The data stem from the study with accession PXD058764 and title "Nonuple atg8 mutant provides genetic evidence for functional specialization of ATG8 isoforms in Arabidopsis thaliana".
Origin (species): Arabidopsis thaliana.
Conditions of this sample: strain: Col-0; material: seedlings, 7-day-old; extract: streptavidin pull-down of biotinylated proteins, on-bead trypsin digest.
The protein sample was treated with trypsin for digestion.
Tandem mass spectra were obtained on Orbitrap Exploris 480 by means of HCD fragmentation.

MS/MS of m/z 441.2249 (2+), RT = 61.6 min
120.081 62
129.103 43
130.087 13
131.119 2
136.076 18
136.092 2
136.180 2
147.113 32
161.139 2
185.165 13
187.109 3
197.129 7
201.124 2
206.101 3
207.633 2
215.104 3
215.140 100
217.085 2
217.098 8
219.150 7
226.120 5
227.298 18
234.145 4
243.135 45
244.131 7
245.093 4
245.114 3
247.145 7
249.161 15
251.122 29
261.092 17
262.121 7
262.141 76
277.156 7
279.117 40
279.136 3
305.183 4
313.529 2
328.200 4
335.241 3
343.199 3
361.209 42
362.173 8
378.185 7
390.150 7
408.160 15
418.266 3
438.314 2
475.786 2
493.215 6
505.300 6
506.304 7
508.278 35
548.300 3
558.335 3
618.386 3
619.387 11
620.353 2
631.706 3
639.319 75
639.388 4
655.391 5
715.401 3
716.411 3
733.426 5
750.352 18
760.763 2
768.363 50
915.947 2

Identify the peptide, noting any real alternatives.
LEMFVDK
Est. probability: 99%

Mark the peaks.
120.081 [Imm-F], 129.103 [y1-H2O], 130.087 [y1-NH3], 147.113 [y1], 187.109 [internal VD-CO], 215.104 [internal VD], 215.140 [a2], 219.150 [internal FV-CO], 243.135 [b2], 244.131 [y2-H2O], 245.114 [y2-NH3], 247.145 [internal FV], 251.122 [internal MF-CO], 261.092 [internal EM], 262.141 [y2], 279.117 [internal MF], 343.199 [y3-H2O], 361.209 [y3], 362.173 [internal FVD], 378.185 [internal MFV], 390.150 [internal EMF-H2O], 408.160 [internal EMF], 493.215 [internal MFVD], 508.278 [y4], 639.319 [y5], 750.352 [y6-H2O], 768.363 [y6]

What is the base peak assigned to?
The peak at m/z 215.140 belongs to a2, i.e. the first 2 residues (LE), charge 1+, minus CO.

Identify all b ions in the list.
b2.

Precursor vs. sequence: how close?
We calculate m/z 441.2255, so the error is -1.4 ppm.